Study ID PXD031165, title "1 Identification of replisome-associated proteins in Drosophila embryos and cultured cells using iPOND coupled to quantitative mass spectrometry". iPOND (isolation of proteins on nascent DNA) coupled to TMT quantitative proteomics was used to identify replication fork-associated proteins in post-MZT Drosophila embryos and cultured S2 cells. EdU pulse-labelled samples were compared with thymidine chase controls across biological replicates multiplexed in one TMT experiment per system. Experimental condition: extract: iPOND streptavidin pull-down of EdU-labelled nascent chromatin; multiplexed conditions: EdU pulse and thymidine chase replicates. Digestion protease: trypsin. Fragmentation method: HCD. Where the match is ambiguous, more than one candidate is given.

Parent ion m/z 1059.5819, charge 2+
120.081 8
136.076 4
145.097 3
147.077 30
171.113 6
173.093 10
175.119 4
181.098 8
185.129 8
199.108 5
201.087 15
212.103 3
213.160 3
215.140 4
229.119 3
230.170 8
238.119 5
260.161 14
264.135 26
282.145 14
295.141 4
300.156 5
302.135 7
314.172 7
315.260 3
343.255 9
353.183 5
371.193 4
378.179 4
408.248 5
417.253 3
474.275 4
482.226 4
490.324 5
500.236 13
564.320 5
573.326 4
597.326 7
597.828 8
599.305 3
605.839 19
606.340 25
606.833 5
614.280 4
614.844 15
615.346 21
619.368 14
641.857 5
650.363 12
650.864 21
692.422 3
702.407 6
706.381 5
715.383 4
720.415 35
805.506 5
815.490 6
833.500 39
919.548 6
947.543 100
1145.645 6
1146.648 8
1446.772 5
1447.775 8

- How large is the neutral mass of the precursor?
  2117.149 Da, found by subtracting 1.00728 from the m/z and multiplying the difference by 2.

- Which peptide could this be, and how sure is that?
  (tmt)-IFETINPTTAEVIAEIQ (99%)

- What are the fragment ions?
  120.081: imm F | 145.097: TA-CO internal | 147.077: y1 | 171.113: PT-CO internal | 173.093: TA internal | 181.098: PT-H2O internal | 185.129: IA internal | 199.108: PT internal | 201.087: AE internal | 212.103: NP internal | 213.160: VI internal | 215.140: TI internal | 229.119: EV internal | 230.170: tag ion | 260.161: y2 | 282.145: PTT-H2O internal | 300.156: PTT internal | 302.135: TAE internal | 314.172: IAE internal | 315.260: a1 | 343.255: b1 | 371.193: y3-H2O | 490.324: b2 | 500.236: PTTAE internal | 573.326: y5 | 599.305: PTTAEV internal | 619.368: b3 | 692.422: a4 | 702.407: b4-H2O | 720.415: b4 | 805.506: a5 | 815.490: b5-H2O | 833.500: b5 | 919.548: a6 | 947.543: b6 | 1145.645: b8 | 1146.648: b8 13C | 1446.772: b11 | 1447.775: b11 13C